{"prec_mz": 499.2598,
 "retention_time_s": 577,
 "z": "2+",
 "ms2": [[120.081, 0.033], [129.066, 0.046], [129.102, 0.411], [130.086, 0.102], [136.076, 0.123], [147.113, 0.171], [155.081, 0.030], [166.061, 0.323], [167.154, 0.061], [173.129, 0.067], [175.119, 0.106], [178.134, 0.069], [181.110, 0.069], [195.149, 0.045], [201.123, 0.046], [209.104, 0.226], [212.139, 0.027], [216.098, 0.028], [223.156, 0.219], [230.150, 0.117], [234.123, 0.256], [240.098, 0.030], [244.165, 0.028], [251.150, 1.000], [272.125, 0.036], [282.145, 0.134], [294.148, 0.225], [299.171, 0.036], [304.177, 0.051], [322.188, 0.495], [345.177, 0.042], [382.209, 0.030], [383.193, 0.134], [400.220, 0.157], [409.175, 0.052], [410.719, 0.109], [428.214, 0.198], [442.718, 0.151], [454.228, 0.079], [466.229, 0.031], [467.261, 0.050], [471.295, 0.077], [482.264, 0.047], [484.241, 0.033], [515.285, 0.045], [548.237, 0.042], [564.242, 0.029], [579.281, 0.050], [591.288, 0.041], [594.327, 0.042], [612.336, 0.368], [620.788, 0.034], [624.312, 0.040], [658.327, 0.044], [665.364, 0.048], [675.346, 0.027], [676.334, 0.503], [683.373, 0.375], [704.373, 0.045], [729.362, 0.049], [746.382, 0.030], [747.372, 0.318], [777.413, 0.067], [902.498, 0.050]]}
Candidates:
#1 LHAPGLDM[Oxidation]K: 99%
PTMs: oxidation on M8; Elemental formula: C43H72N12O13S; Explained intensity: 68%; Bond coverage: 7 of 8; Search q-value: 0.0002; Residues whose order the peaks leave open: G5-L6
Ion assignments: y1-H2O = 129.102; y1-NH3 = 130.086; y1 = 147.113; int. PG = 155.081; int. HA-CO = 181.110; int. HA = 209.104; a2 = 223.156; y2-CH4SO = 230.150; b2 = 251.150; y2 = 294.148; b3-H2O = 304.177; b3 = 322.188; y3-CH4SO = 345.177; int. PGLD = 383.193; y3 = 409.175; y8-CH4SO²⁺ = 410.719; y8²⁺ = 442.718; parent-CH4SO²⁺ = 467.261; y5-CH4SO = 515.285; y5 = 579.281; y6-CH4SO = 612.336; y6-H2O = 658.327; y6 = 676.334; y7-CH4SO = 683.373; b7 = 704.373; y7-H2O = 729.362; y7 = 747.372

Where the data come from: Sample details: strain: H9c2. Cleaved with trypsin. Spectra were acquired by HCD fragmentation.